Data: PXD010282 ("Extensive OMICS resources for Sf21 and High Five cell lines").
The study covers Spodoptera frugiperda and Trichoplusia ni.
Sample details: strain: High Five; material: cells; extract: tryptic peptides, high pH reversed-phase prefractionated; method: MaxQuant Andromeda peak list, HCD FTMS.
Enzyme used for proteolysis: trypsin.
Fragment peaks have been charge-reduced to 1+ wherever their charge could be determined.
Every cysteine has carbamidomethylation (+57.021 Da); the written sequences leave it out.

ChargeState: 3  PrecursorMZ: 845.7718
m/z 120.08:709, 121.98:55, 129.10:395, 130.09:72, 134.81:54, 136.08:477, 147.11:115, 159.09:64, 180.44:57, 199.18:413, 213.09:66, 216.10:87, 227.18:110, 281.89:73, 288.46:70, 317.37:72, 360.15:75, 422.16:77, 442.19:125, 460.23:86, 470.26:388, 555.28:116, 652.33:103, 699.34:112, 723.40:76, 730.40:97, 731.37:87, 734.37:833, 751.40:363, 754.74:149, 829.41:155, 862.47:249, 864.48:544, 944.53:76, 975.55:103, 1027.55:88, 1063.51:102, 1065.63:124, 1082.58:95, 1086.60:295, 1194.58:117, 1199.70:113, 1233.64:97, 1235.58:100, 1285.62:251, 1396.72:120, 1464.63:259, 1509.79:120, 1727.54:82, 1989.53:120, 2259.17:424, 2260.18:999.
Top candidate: AGFPPDTQLVLYEEIKPDFVEK
Estimated confidence: very likely, 90%
Close rivals: none
Mods: none; Formula: C119H179N25O36; Explained intensity: 52%; Source protein: Ubiquitin carboxyl-terminal hydrolase 7 (LOC113492018, A0A7E5V9X9); Taxon: Trichoplusia ni; Residues whose order the peaks leave open: A1-V10, P17-V20
Labelled peaks:
* 120.08 = Imm-F
* 129.10 = y1-H2O
* 130.09 = y1-NH3
* 136.08 = Imm-Y
* 147.11 = y1
* 213.09 = int(PD)
* 360.15 = int(PDF)
* 442.19 = int(PDTQ)
* 555.28 = int(PDTQL)
* 652.33 = int(PPDTQL)
* 734.37 = y6
* 862.47 = y7
* 975.55 = y8
* 1086.60 = y9-H2O
* 1233.64 = y10
* 1285.62 = b12-NH3
* 1396.72 = y11
* 1509.79 = y12
* 2260.18 = b20